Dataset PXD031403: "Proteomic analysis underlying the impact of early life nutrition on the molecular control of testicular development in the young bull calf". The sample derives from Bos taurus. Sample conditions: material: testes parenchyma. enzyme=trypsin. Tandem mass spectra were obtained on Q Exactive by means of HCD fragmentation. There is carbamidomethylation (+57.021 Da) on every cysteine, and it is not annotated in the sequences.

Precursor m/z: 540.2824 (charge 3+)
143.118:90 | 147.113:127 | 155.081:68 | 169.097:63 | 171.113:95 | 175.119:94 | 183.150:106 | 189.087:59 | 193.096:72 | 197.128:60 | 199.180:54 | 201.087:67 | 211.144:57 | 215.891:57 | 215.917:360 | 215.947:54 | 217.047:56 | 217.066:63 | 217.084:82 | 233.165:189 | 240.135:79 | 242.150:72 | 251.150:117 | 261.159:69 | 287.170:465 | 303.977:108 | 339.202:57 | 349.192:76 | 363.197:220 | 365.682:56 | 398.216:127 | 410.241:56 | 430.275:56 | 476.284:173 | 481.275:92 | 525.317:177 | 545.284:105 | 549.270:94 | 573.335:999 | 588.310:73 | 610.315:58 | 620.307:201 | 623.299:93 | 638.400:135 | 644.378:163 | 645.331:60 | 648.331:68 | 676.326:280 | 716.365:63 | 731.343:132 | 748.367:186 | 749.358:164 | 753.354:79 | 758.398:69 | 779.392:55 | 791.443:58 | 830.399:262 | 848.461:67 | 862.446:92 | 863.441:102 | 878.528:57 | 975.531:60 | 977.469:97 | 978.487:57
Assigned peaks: 147.113 is y_1 +K; 349.192 is y_3 +AM; 549.270 is y_5 +AE; 620.307 is y_6 +A; 749.358 is y_7 +Q(deam); 862.446 is y_8 +I; 975.531 is y_9 +L; 171.113 is b_2 +VA; 731.343 is y_7-H2O; 716.365 is y_14-NH3++; 143.118 is a_2
Peptide candidates:
- VAGSVTELIQ(deam)AAEAMK (confidence 80%)
- other (confidence 20%)
Precursor neutral mass: 1617.825 Da